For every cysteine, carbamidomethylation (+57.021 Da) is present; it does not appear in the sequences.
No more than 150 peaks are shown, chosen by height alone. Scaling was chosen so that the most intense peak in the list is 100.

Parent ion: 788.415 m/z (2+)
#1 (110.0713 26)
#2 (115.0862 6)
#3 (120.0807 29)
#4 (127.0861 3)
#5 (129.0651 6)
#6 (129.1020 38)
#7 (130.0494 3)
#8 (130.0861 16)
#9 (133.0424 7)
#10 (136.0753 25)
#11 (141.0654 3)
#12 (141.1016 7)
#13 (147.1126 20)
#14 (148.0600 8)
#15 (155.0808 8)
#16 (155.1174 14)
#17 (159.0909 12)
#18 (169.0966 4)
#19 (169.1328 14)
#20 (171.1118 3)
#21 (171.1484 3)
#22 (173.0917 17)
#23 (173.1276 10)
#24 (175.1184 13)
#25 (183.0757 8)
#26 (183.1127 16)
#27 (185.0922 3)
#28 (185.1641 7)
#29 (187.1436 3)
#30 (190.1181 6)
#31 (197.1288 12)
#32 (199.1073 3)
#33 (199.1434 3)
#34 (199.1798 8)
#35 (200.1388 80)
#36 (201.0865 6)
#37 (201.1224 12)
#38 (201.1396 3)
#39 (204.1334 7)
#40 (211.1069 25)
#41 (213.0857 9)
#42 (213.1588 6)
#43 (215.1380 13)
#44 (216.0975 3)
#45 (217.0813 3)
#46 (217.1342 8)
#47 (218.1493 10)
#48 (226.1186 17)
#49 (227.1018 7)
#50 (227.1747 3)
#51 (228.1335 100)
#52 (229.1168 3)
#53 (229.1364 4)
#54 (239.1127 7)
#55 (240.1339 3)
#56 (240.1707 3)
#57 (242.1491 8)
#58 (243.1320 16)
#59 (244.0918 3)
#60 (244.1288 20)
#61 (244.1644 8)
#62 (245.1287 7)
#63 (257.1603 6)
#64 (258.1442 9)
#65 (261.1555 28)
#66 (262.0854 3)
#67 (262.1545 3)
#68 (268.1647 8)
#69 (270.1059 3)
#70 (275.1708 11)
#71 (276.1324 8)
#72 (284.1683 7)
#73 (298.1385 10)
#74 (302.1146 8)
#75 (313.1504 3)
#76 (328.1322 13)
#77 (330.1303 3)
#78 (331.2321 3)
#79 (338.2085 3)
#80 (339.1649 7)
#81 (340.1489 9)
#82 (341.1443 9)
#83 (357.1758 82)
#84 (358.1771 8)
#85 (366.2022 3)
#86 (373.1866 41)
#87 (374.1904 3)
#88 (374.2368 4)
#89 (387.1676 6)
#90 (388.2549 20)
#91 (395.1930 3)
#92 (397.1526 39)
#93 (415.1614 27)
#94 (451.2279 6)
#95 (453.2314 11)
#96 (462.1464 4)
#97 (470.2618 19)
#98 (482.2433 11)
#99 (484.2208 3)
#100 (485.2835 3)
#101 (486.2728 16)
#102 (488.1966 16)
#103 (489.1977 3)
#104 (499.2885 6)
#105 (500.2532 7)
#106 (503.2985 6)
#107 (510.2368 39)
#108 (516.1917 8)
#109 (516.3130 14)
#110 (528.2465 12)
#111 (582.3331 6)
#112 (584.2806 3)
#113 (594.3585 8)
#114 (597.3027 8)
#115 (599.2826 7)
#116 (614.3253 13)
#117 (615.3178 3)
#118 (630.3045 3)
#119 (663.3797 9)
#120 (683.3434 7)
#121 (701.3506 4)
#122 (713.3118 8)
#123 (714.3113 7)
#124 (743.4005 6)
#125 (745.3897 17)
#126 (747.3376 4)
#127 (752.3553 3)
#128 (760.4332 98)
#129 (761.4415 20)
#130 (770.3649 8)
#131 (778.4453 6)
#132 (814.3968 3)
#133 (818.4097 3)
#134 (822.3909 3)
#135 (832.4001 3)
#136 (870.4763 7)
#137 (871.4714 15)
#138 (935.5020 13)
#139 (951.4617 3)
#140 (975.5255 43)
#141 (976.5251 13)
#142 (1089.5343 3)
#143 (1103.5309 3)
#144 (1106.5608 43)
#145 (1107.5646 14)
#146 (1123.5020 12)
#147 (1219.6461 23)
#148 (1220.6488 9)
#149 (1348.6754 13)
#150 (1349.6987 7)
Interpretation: NLELMSQPFQLQK
Certainty: 0.99
Monoisotopic mass: 1574.8127 Da; Matched intensity: 53%; Precursor neutral mass: 1574.815 Da
Peaks accounted for: y(1) 147.1126 | y(2) 275.1708 | y(3) 388.2549 | y(4) 516.3130 | y(5) 663.3797 | y(6) 760.4332 | y(8) 975.5255 | y(9) 1106.5608 | y(10) 1219.6461 | b(2) 228.1335 | b(3) 357.1758 | b(4) 470.2618 | y(1)-H2O 129.1020 | y(1)-NH3 130.0861 | y(2)-H2O 257.1603 | y(2)-NH3 258.1442 | y(4)-NH3 499.2885 | y(6)-NH3 743.4005 | y(7)-NH3 871.4714 | y(9)-NH3 1089.5343 | b(2)-NH3 211.1069 | b(3)-H2O 339.1649 | b(3)-NH3 340.1489 | b(4)-NH3 453.2314 | a(2) 200.1388 | int(LE-CO) 215.1380 | int(SQ) 216.0975 | int(LM-CO) 217.1342 | int(QP) 226.1186 | int(QL) 242.1491 | int(LE) 243.1320 | int(LM) 245.1287 | int(FQ) 276.1324 | int(SQP) 313.1504 | int(QPF) 373.1866 | int(PFQL) 486.2728 | int(PFQLQ) 614.3253 | Imm-F 120.0807 | a(2) isotope 201.1396 | b(2) isotope 229.1364 | b(3) isotope 358.1771 | int(QPF) isotope 374.1904 | y(6) isotope 761.4415 | y(8) isotope 976.5251 | y(9) isotope 1107.5646 | y(10) isotope 1220.6488

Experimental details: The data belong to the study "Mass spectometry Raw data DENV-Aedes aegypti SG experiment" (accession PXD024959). Species listed for the study: Aedes aegypti and Dengue virus. The digest was prepared with trypsin.